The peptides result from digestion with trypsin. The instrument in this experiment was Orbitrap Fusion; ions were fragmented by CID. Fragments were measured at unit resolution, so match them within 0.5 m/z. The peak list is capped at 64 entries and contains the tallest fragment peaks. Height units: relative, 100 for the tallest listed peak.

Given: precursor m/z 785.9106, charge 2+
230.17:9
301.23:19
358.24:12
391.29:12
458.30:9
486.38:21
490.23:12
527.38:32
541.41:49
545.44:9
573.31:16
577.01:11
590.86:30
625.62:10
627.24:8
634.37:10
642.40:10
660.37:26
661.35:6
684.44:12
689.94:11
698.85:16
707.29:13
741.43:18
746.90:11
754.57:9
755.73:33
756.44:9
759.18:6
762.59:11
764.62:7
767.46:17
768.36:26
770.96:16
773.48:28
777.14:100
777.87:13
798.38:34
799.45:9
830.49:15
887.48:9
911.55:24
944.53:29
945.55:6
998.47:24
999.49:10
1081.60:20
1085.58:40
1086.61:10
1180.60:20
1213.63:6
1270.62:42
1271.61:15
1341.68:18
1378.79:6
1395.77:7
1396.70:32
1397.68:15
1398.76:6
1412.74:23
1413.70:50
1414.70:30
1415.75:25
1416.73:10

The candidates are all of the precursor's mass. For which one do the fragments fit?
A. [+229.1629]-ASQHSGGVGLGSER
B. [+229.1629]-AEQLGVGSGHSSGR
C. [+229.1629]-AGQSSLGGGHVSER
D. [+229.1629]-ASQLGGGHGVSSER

[+229.1629]-AGQSSLGGGHVSER, candidate C.

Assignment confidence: 99%
Explained peaks:
391.29 y3
490.23 y4
627.24 y5
684.44 y6
741.43 y7
798.38 y8
911.55 y9
998.47 y10
1085.58 y11
1213.63 y12
1270.62 y13
301.23 b1
358.24 b2
486.38 b3
573.31 b4
660.37 b5
773.48 b6
830.49 b7
887.48 b8
944.53 b9
1081.60 b10
541.41 b10^2
1180.60 b11
590.86 b11^2
634.37 b12^2
1396.70 b13
698.85 b13^2
642.40 b5-H2O
756.44 b6-NH3
1378.79 b13-H2O
458.30 a3
545.44 a4
777.14 p-H2O^2
661.35 b5 iso1
799.45 y8 iso1
945.55 b9 iso1
999.49 y10 iso1
1086.61 y11 iso1
1271.61 y13 iso1
1397.68 b13 iso1